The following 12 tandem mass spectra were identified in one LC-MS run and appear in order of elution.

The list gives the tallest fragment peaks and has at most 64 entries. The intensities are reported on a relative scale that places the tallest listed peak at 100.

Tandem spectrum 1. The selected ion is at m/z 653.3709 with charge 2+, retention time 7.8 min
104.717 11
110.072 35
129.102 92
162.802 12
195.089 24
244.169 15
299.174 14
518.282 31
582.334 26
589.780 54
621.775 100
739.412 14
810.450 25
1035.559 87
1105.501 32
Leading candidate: AAKPQAATTPPPR, 0.90
Modifications: none | Share of listed intensity explained: 32% | Protein match: Yip1 domain-containing protein (C3Y92_18430, A0A4P6HQN7) | Residues: 263-275 | Order taken from the database: P4-Q5, A6-T8, T9-R13
Assigned peaks: 810.45: y8, 1035.56: y10, 518.28: y10++, 582.33: y11++, 739.41: b8

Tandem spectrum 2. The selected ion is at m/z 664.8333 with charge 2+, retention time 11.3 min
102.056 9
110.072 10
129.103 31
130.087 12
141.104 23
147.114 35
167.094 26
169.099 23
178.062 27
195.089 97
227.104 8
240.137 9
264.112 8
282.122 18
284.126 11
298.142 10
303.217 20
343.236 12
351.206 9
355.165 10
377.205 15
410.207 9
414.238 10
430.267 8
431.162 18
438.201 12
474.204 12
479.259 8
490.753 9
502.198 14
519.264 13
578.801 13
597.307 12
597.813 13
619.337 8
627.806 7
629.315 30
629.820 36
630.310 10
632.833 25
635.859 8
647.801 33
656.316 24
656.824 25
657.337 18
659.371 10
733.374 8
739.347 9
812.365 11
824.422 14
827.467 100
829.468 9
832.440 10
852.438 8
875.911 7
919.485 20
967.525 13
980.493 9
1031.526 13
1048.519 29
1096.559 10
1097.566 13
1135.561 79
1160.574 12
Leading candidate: APEGM(ox)PATQSPVK, 0.99
Modifications: oxidation on M5 | Share of listed intensity explained: 43% | Protein match: Cytochrome C (C3Y92_19135, A0A4P6I5A3) | Residues: 36-48 | Order taken from the database: P6-A7, T8-Q9, P11-V12
Assigned peaks: 147.11: y1, 343.24: y3, 430.27: y4, 659.37: y6, 827.47: y8, 414.24: y8++, 1031.53: y10, 1160.57: y11, 629.32: y12++, 169.10: b2, 298.14: b3, 355.17: b4, 502.20: b5, 129.10: y1-H2O, 130.09: y1-NH3, 967.53: y10-CH4SO, 438.20: b5-CH4SO, 141.10: a2, 474.20: a5, 632.83: p-CH4SO++, 656.32: p-NH3++, 284.13: PEG internal, 431.16: PEGM(ox) internal, 102.06: immonium E, 629.82: y12++ isotope

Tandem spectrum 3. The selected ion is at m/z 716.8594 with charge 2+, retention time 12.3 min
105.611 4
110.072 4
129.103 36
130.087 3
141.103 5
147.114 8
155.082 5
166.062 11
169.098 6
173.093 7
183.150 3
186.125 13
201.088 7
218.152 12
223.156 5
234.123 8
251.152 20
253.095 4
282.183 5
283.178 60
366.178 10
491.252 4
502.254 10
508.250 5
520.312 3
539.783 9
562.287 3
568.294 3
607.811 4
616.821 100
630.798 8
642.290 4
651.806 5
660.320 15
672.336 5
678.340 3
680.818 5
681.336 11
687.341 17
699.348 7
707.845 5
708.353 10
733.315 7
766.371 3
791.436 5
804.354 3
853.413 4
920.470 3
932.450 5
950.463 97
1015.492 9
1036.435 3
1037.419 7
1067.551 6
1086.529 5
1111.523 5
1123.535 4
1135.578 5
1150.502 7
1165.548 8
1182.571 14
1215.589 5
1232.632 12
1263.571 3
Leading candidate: AEPGKPSGFASADAK, 0.99
Modifications: none | Share of listed intensity explained: 62% | Protein match: SnoaL-like domain-containing protein (C3Y92_01525, A0A4P6HJK9) | Residues: 41-55 | Order taken from the database: G8-F9, S11-D13
Assigned peaks: 147.11: y1, 218.15: y2, 491.25: y5, 562.29: y6, 766.37: y8, 853.41: y9, 950.46: y10, 539.78: y11++, 1135.58: y12, 568.29: y12++, 1232.63: y13, 616.82: y13++, 681.34: y14++, 201.09: b2, 129.10: y1-H2O, 130.09: y1-NH3, 932.45: y10-H2O, 607.81: y13-H2O++, 672.34: y14-H2O++, 173.09: a2, 708.35: p-NH3++, 155.08: PG internal, 186.13: GK internal, 283.18: PGK internal

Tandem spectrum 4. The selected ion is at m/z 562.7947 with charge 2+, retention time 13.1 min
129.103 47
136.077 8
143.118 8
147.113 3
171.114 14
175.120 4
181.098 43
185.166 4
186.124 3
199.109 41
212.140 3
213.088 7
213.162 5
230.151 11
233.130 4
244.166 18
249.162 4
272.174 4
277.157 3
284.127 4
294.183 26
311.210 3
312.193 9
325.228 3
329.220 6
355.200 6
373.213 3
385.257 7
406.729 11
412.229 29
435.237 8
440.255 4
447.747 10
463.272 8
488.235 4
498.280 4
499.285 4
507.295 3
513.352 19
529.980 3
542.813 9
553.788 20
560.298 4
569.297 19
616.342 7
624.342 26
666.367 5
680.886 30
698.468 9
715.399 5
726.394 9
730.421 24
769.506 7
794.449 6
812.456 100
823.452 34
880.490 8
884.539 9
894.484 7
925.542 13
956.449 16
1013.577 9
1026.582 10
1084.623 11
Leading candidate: ETAPYKYPR, 0.99
Modifications: none | Share of listed intensity explained: 18% | Protein match: Acyl-CoA synthetase (C3Y92_09050, A0A4P6HLD0) | Residues: 512-520 | Order taken from the database: E1-T2, Y5-K6
Assigned peaks: 175.12: y1, 272.17: y2, 435.24: y3, 726.39: y5, 823.45: y6, 412.23: y6++, 894.48: y7, 447.75: y7++, 213.09: b2-H2O, 284.13: b3-H2O, 553.79: p-H2O++, 136.08: immonium Y
Probable second peptide in the scan: PTIPVKDEPK/2 at m/z 562.33, with 147.11: y1, 199.11: b2, 244.17: y2, 312.19: b3, 373.21: y3, 488.24: y4, 715.40: y6, 812.46: y7, 925.54: y8, 1026.58: y9

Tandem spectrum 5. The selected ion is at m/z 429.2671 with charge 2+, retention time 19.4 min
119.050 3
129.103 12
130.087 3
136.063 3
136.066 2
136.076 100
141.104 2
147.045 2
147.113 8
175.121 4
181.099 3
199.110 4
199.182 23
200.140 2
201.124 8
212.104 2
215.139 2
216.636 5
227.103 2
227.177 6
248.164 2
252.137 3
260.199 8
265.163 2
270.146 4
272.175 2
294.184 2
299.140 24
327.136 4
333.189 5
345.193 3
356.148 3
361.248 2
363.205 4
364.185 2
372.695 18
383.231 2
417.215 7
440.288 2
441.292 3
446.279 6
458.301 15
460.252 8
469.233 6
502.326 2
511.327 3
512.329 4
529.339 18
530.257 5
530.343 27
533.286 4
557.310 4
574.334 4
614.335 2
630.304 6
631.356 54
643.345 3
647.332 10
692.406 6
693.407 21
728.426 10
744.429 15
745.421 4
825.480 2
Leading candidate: LLGQLASR, 0.99
Modifications: none | Share of listed intensity explained: 20% | Protein match: Uncharacterized protein (C3Y92_01695, A0A4P6HFY4) | Residues: 148-155 | Order taken from the database: A6-S7
Assigned peaks: 175.12: y1, 333.19: y3, 446.28: y4, 574.33: y5, 631.36: y6, 227.18: b2, 557.31: y5-NH3, 614.34: y6-NH3, 199.18: a2
Probable second peptide in the scan: YYAPTLK/2 at m/z 428.24, with 147.11: y1, 260.20: y2, 327.14: b2, 361.25: y3, 458.30: y4, 529.34: y5, 692.41: y6

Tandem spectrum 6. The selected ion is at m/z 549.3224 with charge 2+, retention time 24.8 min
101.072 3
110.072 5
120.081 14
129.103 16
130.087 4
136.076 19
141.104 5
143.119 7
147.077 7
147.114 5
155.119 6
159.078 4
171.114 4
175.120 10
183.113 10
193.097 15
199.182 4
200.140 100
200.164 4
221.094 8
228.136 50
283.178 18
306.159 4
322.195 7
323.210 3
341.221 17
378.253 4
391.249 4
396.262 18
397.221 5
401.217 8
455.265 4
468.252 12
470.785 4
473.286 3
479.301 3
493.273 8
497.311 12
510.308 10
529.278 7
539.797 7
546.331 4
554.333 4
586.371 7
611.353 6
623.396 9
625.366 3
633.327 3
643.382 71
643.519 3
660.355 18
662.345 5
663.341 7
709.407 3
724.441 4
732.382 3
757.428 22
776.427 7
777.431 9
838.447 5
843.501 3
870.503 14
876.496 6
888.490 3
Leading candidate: NILNPGKITGA, 0.99
Modifications: none | Share of listed intensity explained: 54% | Protein match: Glycolate oxidase subunit GlcD (C3Y92_09510, A0A4P6HL93) | Residues: 449-459 | Order taken from the database: N1-I2, G6-T9, G10-A11
Assigned peaks: 147.08: y2, 546.33: y6, 643.38: y7, 322.20: y7++, 757.43: y8, 870.50: y9, 228.14: b2, 341.22: b3, 455.27: b4, 625.37: y7-H2O, 323.21: b3-H2O, 200.14: a2, 159.08: TG internal, 283.18: PGK internal, 396.26: PGKI internal, 397.22: NPGK internal, 497.31: PGKIT internal, 554.33: PGKITG internal

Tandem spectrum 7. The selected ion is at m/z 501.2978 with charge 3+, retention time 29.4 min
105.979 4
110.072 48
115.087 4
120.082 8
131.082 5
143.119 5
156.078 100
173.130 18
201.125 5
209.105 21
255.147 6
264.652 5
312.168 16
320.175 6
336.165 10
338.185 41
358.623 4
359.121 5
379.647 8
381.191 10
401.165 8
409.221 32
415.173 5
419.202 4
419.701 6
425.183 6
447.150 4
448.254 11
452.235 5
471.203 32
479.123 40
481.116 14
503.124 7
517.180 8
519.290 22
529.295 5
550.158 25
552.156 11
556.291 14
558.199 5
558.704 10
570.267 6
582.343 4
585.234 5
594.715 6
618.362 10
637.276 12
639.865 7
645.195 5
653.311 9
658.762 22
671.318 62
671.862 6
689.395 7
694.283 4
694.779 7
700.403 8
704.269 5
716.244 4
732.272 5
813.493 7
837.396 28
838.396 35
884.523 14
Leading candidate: TRELISLAVAATTR, 0.90
Modifications: none | Share of listed intensity explained: 9% | Protein match: Carboxymuconolactone decarboxylase family protein (C3Y92_16975, A0A4P6HQ56) | Residues: 47-60 | Order taken from the database: T1-S6, A11-R14
Assigned peaks: 448.25: y4, 519.29: y5, 618.36: y6, 689.40: y7, 700.40: b6, 813.49: b7, 884.52: b8

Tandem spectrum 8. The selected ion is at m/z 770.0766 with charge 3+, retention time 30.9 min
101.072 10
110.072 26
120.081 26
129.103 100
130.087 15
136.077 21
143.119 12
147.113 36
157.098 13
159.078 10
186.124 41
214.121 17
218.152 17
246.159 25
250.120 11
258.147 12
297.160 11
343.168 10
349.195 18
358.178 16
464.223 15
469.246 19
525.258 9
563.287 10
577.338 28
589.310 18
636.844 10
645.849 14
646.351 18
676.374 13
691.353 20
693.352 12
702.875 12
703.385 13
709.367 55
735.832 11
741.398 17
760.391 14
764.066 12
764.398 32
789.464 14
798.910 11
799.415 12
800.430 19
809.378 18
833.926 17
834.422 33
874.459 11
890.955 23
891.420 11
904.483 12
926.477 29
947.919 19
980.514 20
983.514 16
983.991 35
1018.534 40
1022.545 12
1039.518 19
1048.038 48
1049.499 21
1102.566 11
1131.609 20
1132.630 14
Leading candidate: KGGDHTLPQDKINDLLVDMAK, 0.99
Modifications: none | Share of listed intensity explained: 54% | Protein match: uroporphyrinogen-III C-methyltransferase (cobA, A0A4P6HFI2) | Residues: 57-77 | Order taken from the database: K1-G2, G3-D4, H5-L7, P8-D10
Assigned peaks: 147.11: y1, 218.15: y2, 349.20: y3, 464.22: y4, 563.29: y5, 676.37: y6, 789.46: y7, 904.48: y8, 1018.53: y9, 1131.61: y10, 800.43: y14++, 186.12: b2, 358.18: b4, 709.37: b7, 1049.50: b10, 525.26: b10++, 589.31: b11++, 645.85: b12++, 702.88: b13++, 760.39: b14++, 980.51: b18++, 129.10: y1-H2O, 130.09: y1-NH3, 691.35: b7-H2O, 636.84: b12-H2O++, 764.07: p-H2O+++, 764.40: p-NH3+++, 469.25: PQDK internal, 101.07: immonium Q, 110.07: immonium H, 646.35: b12++ isotope

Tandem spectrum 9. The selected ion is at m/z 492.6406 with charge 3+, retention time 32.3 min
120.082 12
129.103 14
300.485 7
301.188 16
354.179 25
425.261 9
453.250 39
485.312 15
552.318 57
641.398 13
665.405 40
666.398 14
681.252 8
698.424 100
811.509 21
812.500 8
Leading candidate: PQQVVIIGGVALGPK, 0.99
Modifications: none | Share of listed intensity explained: 85% | Protein match: Pyridine nucleotide-disulfide oxidoreductase (C3Y92_14575, A0A4P6HMG7) | Residues: 2-16 | Order taken from the database: P1-Q3, G9-V10, A11-L12, G13-K15
Assigned peaks: 301.19: y3, 485.31: y5, 641.40: y7, 698.42: y8, 811.51: y9, 354.18: b3, 453.25: b4, 552.32: b5, 665.41: b6, 129.10: y1-H2O

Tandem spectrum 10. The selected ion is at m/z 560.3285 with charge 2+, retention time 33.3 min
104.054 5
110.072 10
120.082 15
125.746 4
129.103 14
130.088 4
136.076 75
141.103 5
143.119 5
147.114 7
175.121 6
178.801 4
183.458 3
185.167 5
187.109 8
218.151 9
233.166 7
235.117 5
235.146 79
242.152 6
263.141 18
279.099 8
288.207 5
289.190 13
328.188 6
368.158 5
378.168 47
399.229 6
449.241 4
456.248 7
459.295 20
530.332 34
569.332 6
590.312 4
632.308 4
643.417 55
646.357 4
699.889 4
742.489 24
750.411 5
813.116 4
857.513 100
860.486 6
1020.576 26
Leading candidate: VYDVLAGLAAK, 0.99
Modifications: none | Share of listed intensity explained: 80% | Protein match: Transcriptional regulator (C3Y92_14765, A0A4P6HMG1) | Residues: 45-55 | Order taken from the database: G7-L8
Assigned peaks: 147.11: y1, 218.15: y2, 289.19: y3, 459.30: y5, 530.33: y6, 643.42: y7, 742.49: y8, 857.51: y9, 1020.58: y10, 263.14: b2, 378.17: b3, 129.10: y1-H2O, 130.09: y1-NH3, 235.15: a2, 242.15: LAG internal, 279.10: YD internal, 328.19: DVL internal, 399.23: DVLA internal, 136.08: immonium Y

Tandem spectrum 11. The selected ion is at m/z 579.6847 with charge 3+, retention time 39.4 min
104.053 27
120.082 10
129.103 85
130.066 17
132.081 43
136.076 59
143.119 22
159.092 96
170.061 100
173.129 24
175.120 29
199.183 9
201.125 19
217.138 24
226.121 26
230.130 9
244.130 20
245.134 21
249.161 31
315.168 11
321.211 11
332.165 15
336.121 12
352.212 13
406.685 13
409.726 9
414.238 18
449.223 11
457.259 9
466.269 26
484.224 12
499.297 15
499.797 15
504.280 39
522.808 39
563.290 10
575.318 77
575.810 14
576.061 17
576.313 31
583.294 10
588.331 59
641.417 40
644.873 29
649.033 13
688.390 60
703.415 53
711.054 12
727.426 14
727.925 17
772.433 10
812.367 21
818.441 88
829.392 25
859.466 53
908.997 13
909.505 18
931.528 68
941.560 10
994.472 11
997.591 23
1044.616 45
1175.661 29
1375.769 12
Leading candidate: GIIETLLPKVEAVAQR, 0.90
Modifications: none | Share of listed intensity explained: 8% | Protein match: Uncharacterized protein (C3Y92_06070, A0A4P6HLM1) | Residues: 137-152 | Order taken from the database: G1-I3, E4-L7, P8-K9, V10-Q15
Assigned peaks: 175.12: y1, 772.43: y7, 997.59: y9, 499.30: y9++, 727.43: y13++, 143.12: a2, 499.80: y9++ isotope, 727.93: y13++ isotope
Probable second peptide in the scan: WADKVGGDISIMLLDKASLER/4 at m/z 580.07, with 504.28: y4, 575.32: y5, 703.42: y6, 818.44: y7, 829.39: b8, 931.53: y8, 1044.62: y9, 1375.77: y12

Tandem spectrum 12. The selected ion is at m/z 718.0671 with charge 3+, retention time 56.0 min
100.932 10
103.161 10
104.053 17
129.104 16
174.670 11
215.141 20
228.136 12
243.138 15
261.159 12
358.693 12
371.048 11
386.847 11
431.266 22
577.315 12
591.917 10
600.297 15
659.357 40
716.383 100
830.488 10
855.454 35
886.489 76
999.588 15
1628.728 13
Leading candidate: LEDELLAAINALGIGPMGLGGK, 0.90
Modifications: none | Share of listed intensity explained: 81% | Protein match: Fumarate hydratase (C3Y92_04755, A0A4P6HYZ6) | Residues: 222-243 | Order taken from the database: L1-E2, D3-L5, L6-A8, I9-A11, G13-I14, P16-M17, G18-L19, G20-K22
Assigned peaks: 261.16: y3, 431.27: y5, 659.36: y7, 716.38: y8, 358.69: y8++, 886.49: y10, 999.59: y11, 243.14: b2, 600.30: b5, 855.45: b8, 129.10: y1-H2O, 215.14: a2, 228.14: IN internal, 104.05: immonium M

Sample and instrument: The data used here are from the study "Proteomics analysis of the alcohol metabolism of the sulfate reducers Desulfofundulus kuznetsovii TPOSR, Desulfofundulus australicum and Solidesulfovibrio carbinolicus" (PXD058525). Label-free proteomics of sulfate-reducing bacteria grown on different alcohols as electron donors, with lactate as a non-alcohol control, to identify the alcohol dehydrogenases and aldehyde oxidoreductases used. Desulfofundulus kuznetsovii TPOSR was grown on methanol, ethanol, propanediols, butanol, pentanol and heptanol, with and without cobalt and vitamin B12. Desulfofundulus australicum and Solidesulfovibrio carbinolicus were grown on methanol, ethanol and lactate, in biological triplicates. Sample details: material: cells; genotype: wild type; treatment: electron donor: methanol; dose: 20 mM; medium: sulfate basal medium with cobalt and vitamin B12; time: mid-exponential phase. The protease here was trypsin. Fragmentation: HCD; instrument: Orbitrap Exploris 480.